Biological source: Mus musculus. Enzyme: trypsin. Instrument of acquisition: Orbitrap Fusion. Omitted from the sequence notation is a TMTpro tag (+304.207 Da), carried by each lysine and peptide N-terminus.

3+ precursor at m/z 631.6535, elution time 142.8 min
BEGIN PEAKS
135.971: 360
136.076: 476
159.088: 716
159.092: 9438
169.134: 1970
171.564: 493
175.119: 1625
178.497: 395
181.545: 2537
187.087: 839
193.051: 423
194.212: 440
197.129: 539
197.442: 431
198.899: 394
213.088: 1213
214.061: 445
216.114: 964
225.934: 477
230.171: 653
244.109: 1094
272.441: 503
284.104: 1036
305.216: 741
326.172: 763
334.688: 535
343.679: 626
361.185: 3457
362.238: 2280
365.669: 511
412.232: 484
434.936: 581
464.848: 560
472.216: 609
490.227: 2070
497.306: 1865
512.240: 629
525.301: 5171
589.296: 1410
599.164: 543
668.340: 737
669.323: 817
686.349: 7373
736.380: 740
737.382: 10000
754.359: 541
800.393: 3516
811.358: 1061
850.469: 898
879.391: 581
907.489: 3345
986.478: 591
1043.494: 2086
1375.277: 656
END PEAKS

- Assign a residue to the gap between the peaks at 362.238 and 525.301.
  Delta = 163.063; match: tyrosine (Y) (residue mass 163.063).

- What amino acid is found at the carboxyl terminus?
  Residue: arginine (R).

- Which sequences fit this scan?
  GYPDIGWNPVEGER (secure)

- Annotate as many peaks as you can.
  immonium Y 136.076, immonium W 159.092, internal PV-28 169.134, y1 175.119, internal PV 197.129, internal PD 213.088, internal GW-28 216.114, internal GW 244.109, cleaved tag 305.216, internal PDI 326.172, y6^2 343.679, y3 361.185, b1 362.238, y4-18 472.216, y4 490.227, a2 497.306, internal PVEGE 512.240, b2 525.301, y5 589.296, y6-18 668.340, y6-17 669.323, y6 686.349, b4 737.382, y7 800.393, b5 850.469, b6 907.489, y8 986.478, y9 1043.494

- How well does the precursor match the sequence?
  Computed m/z 631.6536, giving -0.1 ppm error.

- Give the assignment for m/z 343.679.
  m/z 343.679: y6^2, the last 6 residues (PVEGER), charge 2+.